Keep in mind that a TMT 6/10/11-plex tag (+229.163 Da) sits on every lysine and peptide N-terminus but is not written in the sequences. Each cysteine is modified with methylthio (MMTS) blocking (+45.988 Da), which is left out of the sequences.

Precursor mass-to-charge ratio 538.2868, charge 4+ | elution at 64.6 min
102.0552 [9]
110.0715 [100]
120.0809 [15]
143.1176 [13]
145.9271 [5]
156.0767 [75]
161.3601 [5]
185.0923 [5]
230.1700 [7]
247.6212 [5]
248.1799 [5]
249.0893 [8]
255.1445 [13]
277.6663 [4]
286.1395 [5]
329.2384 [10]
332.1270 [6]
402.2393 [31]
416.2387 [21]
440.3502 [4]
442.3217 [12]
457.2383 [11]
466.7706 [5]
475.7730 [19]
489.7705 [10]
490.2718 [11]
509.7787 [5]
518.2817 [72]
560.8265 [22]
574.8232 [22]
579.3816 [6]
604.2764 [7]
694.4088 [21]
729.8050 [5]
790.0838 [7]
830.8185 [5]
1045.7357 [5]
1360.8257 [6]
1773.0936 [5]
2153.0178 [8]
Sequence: VIHDHFGIVEGLM[Oxidation]TTVH (99%)
Modified residues: oxidation on M13
Precursor mass error: -0.6 ppm
Share of listed intensity explained: 71%
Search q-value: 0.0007
Order not shown by the fragments: V9-L12
Explained peaks: 102.0552 -> imm(E), 110.0715 -> imm(H), 120.0809 -> imm(F), 156.0767 -> y1, 230.1700 -> whole tag, 249.0893 -> internal-M[Oxidation]T, 255.1445 -> y2, 286.1395 -> internal-VEG, 329.2384 -> b1, 416.2387 -> b5++, 442.3217 -> b2, 457.2383 -> y4, 489.7705 -> b6++, 490.2718 -> b6++ iso1, 518.2817 -> b7++, 574.8232 -> b8++, 579.3816 -> b3, 604.2764 -> y5, 694.4088 -> b4

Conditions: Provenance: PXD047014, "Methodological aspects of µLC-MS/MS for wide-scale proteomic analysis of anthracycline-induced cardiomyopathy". The sample derives from Oryctolagus cuniculus. Sample conditions: strain: New Zealand White; material: left ventricular myocardium; tmt channels: daunorubicin-treated and saline control, 3 animals each. Digestion of the proteins employed trypsin. Fragmentation: HCD; instrument: Q Exactive.